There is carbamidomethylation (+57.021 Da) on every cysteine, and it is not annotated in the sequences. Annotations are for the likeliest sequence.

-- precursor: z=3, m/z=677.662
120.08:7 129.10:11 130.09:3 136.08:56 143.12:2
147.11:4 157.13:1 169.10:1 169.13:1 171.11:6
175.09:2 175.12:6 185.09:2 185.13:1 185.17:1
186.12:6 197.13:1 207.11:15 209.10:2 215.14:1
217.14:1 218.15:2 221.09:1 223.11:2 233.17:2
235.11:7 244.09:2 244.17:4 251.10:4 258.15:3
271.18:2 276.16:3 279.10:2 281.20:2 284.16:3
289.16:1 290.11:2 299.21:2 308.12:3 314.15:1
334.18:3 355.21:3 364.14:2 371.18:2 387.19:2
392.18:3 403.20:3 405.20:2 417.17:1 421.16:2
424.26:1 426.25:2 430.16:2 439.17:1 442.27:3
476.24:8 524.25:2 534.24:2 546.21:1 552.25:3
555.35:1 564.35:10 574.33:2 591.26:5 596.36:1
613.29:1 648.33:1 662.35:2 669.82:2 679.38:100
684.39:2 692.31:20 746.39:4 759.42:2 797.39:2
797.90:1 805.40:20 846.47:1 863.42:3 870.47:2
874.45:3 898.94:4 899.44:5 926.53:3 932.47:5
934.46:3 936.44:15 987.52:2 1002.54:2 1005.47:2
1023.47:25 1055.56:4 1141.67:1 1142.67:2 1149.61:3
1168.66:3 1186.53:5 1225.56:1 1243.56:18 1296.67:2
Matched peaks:
  120.08 imm(F)
  129.10 y1-18
  130.09 y1-17
  136.08 imm(Y)
  147.11 y1
  207.11 a2
  218.15 y2
  235.11 b2
  334.18 internal YAV
  355.21 y3
  426.25 y4
  430.16 internal ADQD
  596.36 y6
  759.42 y7
  797.39 y14-17^2+
  863.42 y15^2+
  874.45 y8
  898.94 y16^2+
  899.44 y16^2+ iso1
  934.46 y17^2+
  1002.54 y9
  1149.61 y10
  1296.67 y11
Ranking:
  YAADQDAFFKDYAVAHAK, 0.99
Modified residues: none
Molecular formula: C94H131N23O28
Calculated monoisotopic mass: 2029.9534 Da
Share of listed intensity explained: 28%
Bond coverage: 13 of 17
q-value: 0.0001

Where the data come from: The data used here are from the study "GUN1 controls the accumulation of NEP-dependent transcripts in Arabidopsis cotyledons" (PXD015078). The sample analysed here came from Arabidopsis thaliana. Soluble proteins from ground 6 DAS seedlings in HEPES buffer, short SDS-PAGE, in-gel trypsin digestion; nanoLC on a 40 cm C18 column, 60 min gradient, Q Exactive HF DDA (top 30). Experimental condition: strain: Col-0; genotype: wild type; material: seedlings (cotyledons); treatment: none (no lincomycin); time: 6 days after sowing; extract: soluble protein fraction. The proteins underwent trypsin digestion.